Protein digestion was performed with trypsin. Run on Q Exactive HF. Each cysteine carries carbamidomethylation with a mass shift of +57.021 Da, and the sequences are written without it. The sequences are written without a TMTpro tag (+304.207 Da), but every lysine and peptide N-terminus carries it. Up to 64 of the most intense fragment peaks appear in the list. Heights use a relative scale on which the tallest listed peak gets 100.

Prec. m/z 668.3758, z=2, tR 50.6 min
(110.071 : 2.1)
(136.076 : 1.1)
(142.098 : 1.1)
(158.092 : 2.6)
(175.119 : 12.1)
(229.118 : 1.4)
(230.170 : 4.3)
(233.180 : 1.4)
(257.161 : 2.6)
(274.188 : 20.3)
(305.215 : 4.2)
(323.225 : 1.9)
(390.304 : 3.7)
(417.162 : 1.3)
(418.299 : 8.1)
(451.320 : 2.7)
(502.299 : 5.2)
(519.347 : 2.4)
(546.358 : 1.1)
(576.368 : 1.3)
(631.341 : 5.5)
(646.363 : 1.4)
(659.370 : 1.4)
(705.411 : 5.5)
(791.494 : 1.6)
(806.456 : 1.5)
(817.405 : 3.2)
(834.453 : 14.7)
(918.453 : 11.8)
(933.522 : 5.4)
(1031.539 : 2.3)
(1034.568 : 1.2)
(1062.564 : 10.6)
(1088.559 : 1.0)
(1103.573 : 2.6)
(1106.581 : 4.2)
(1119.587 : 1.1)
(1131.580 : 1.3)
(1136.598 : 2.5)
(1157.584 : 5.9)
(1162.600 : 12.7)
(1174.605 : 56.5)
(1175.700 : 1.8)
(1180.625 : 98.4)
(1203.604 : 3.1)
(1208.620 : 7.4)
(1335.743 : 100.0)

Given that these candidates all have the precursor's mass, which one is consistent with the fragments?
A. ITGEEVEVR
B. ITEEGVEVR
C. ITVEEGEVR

A, which is ITGEEVEVR. Series b and y, matched ions: 13 for A, 10 for B and 8 for C.

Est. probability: 99%
Explained peaks:
* 1335.743 = precursor
* 274.188 = y2
* 834.453 = b5
* 175.119 = y1
* 918.453 = y8
* 1062.564 = b7
* 418.299 = b1
* 705.411 = b4
* 631.341 = y5
* 933.522 = b6
* 502.299 = y4
* 305.215 = cleaved tag
* 390.304 = a1
* 817.405 = y7
* 158.092 = y1-NH3
* 257.161 = y2-NH3
* 519.347 = b2
* 806.456 = a5
* 659.370 = precursor-H2O++
* 417.162 = int. TGEE
* 576.368 = b3
* 1034.568 = a7